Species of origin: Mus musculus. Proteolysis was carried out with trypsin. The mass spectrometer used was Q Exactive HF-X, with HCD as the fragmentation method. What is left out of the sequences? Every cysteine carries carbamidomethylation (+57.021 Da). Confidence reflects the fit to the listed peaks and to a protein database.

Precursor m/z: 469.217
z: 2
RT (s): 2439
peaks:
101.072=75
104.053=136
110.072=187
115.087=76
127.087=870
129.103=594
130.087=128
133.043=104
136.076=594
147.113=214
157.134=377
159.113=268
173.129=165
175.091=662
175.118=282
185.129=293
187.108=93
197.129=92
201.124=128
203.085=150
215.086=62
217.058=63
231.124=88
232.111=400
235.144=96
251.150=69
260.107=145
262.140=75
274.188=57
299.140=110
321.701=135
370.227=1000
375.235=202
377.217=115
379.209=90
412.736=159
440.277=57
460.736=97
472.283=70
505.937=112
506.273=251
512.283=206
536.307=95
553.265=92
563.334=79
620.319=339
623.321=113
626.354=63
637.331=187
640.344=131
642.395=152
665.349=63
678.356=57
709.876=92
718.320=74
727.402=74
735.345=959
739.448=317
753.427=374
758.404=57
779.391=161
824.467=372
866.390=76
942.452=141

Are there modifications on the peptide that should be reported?
No, there is none to report.

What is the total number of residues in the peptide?
8 residues in total.

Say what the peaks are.
y1 +R = 175.118; y2 +V = 274.188; y3 +T = 375.235; y4 +M = 506.273; y5 +N = 620.319; y6 +D = 735.345; y7 +M = 866.390; b2 +AM = 203.085; y6-NH3 = 718.320; a2 = 175.091; imm(M) = 104.053

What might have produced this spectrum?
AMDNMTVR 0.99
Probable co-eluting peptide: IAIQHLDK (2+), giving y1 = 147.113; b2 = 185.129; y2 = 262.140; y4 = 512.283; b5 = 563.334; y5 = 640.344; y6 = 753.427; y7 = 824.467